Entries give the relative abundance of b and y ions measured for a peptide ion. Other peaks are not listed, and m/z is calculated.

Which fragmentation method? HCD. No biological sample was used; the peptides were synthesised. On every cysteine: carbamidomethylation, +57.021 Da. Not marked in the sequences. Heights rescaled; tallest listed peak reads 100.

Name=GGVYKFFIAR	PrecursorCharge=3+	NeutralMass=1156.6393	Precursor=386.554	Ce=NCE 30
# mz Abund assignment
115.050 7 b2
175.119 18 y1
180.124 2 y3^2+
214.119 5 b3
246.156 30 y2
359.240 37 y3
377.182 4 b4
391.240 14 y6^2+
472.771 13 y7^2+
505.277 3 b5
506.309 35 y4
652.345 8 b6
653.377 100 y5
781.472 13 y6
944.535 3 y7
//

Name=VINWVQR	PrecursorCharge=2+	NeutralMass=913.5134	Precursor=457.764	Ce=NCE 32
# mz Abund assignment
175.119 10 y1
213.160 15 b2
303.178 7 y2
327.203 5 b3
402.246 15 y3
588.325 22 y4
702.368 100 y5
815.452 13 y6
//

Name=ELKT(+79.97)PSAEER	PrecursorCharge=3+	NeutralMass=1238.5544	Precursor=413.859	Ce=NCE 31
# mz Abund assignment
175.119 32 y1
217.106 1 y3^2+
252.624 3 y4^2+
304.162 65 y2
344.667 5 y6^2+
433.204 72 y3
499.221 6 y8^2+
504.241 100 y4
591.273 36 y5
688.326 23 y6
//

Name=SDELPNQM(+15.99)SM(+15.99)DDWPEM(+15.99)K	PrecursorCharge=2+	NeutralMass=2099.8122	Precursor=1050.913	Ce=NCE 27
# mz Abund assignment
147.113 2 y1
203.066 8 b2
294.148 7 y2
332.109 29 b3
423.191 2 y3
445.193 8 b4
520.244 52 y4
542.246 1 b5
706.323 16 y5
784.347 3 b7
821.350 5 y6
828.821 100 y13^2+
885.363 11 y14^2+
931.383 3 b8
936.377 3 y7
1083.412 2 y8
1170.444 8 y9
1317.480 5 y10
1395.504 2 b12
1445.538 2 y11
1559.581 2 y12
1581.583 4 b13
1656.634 14 y13
//

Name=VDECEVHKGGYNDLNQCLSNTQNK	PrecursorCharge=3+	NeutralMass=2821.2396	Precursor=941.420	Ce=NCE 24
# mz Abund assignment
147.113 11 y1
215.103 20 b2
261.156 40 y2
344.145 13 b3
389.214 15 y3
482.729 7 y8^2+
490.262 27 y4
504.176 8 b4
546.759 8 y9^2+
603.780 18 y10^2+
604.305 31 y5
633.218 21 b5
637.777 9 b11^2+
660.322 4 y11^2+
691.337 84 y6
694.799 16 b12^2+
732.287 18 b6
752.312 78 b13^2+
774.857 7 y13^2+
804.421 68 y7
808.854 47 b14^2+
865.876 59 b15^2+
869.346 32 b7
913.410 19 y16^2+
929.905 54 b16^2+
964.452 100 y8
977.458 38 y17^2+
997.441 20 b8
1009.920 28 b17^2+
1045.987 38 y18^2+
1066.462 27 b18^2+
1092.510 50 y9
1095.521 18 y19^2+
1109.978 13 b19^2+
1111.484 11 b10
1160.043 12 y20^2+
1167.000 16 b20^2+
1206.553 74 y10
1217.524 16 b21^2+
1240.058 10 y21^2+
1274.547 10 b11
1281.553 13 b22^2+
1304.579 9 y22^2+
1319.637 24 y11
1338.574 7 b23^2+
1362.093 8 y23^2+
1388.590 5 b12
1434.664 9 y12
1503.617 5 b13
1616.701 10 b14
//

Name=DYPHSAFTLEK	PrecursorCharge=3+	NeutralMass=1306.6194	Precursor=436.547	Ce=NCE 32
# mz Abund assignment
147.113 55 y1
276.155 33 y2
279.098 14 b2
389.239 29 y3
466.745 98 y8^2+
490.287 41 y4
515.272 62 y9^2+
637.356 16 y5
671.278 3 b6
708.393 22 y6
795.425 100 y7
932.484 17 y8
//

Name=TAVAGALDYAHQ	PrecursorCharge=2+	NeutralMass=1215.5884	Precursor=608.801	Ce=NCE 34
# mz Abund assignment
147.076 4 y1
173.092 100 b2
272.160 42 b3
284.135 44 y2
343.198 5 b4
355.172 15 y3
400.219 2 b5
471.256 2 b6
473.225 1 y9^2+
518.236 13 y4
633.263 14 y5
746.347 12 y6
817.384 6 y7
874.405 29 y8
945.442 31 y9
1044.511 7 y10
//

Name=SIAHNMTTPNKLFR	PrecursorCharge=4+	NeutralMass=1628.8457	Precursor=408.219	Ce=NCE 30
# mz Abund assignment
175.119 40 y1
201.123 30 b2
282.187 7 y4^2+
322.187 56 y2
339.208 8 y5^2+
387.735 100 y6^2+
435.271 85 y3
438.259 24 y7^2+
453.571 66 y11^3+
477.250 47 y12^3+
488.782 10 y8^2+
514.945 3 y13^3+
523.262 8 b5
554.303 18 y9^2+
563.366 44 y4
611.324 43 y10^2+
654.303 4 b6
677.409 49 y5
679.854 7 y11^2+
774.462 90 y6
875.510 12 y7
976.557 21 y8
1107.598 2 y9
//

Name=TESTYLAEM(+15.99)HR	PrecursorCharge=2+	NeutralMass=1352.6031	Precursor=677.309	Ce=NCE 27
# mz Abund assignment
175.119 12 y1
231.098 55 b2
312.178 12 y2
318.130 16 b3
330.150 1 y5^2+
386.692 5 y6^2+
419.177 6 b4
459.213 13 y3
468.224 10 y7^2+
518.748 13 y8^2+
562.264 59 y9^2+
582.241 7 b5
588.256 34 y4
626.785 8 y10^2+
659.293 100 y5
695.325 3 b6
772.377 67 y6
895.404 2 b8
935.440 42 y7
1036.488 18 y8
1042.440 2 b9
1123.520 43 y9
1179.499 2 b10
//

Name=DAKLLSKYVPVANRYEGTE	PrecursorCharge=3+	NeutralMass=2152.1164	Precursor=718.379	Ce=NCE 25
# mz Abund assignment
148.060 33 y1
187.071 9 b2
249.108 9 y2
428.250 20 b4
460.266 9 b8^2+
509.800 52 b9^2+
541.334 13 b5
558.327 11 b10^2+
568.273 100 y10^2+
607.861 7 b11^2+
617.807 7 y11^2+
643.379 7 b12^2+
756.461 9 b7
806.902 9 y14^2+
863.444 13 y15^2+
868.380 15 y7
919.525 11 b8
919.986 15 y16^2+
924.504 9 b16^2+
939.417 28 y8
953.015 9 b17^2+
1003.539 17 b18^2+
1018.593 37 b9
1038.485 11 y9
1135.538 61 y10
//

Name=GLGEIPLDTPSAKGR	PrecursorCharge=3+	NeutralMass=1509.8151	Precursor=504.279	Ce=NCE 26
# mz Abund assignment
171.113 9 b2
228.134 4 b3
308.182 2 y6^2+
357.177 10 b4
358.706 2 y7^2+
416.220 1 y8^2+
470.261 4 b5
472.762 3 y9^2+
521.288 100 y10^2+
577.830 18 y11^2+
615.357 10 y6
642.351 2 y12^2+
670.862 25 y13^2+
716.405 6 y7
831.432 8 y8
944.516 3 y9
1041.569 8 y10
//